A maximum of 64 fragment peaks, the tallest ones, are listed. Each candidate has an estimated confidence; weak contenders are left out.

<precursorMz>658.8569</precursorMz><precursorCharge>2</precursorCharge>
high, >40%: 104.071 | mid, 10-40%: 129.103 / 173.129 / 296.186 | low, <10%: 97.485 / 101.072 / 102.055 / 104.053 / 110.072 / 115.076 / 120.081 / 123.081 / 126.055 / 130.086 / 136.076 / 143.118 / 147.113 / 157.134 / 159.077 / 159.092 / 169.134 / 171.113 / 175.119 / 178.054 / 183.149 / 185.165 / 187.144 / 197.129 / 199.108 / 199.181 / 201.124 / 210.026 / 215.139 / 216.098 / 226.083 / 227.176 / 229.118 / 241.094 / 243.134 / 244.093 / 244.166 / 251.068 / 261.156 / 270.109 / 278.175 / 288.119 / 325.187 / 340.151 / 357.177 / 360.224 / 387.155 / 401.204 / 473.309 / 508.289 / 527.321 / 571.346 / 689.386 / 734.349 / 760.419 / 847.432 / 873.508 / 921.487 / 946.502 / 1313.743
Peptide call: SIQDLASELVGGK - good
Elemental formula: C56H97N15O21 | Calculated monoisotopic mass: 1315.6983 Da | Share of listed intensity explained: 19% | Peptide ends: one end was not made by the enzyme
Explained peaks: 147.11 y1 +K, 261.16 y3 +GG, 360.22 y4 +V, 473.31 y5 +L, 689.39 y7 +SE, 760.42 y8 +A, 873.51 y9 +L, 201.12 b2 +SI, 129.10 y1-H2O, 130.09 y1-NH3, 173.13 a2, 101.07 imm(Q), 102.06 imm(E)

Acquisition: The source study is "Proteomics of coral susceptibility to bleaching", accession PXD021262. Experimental condition: organism: Montipora capitata; material: coral tissue and skeletal matrix. The proteins underwent trypsin digestion. Spectra from Q Exactive, fragmentation method HCD.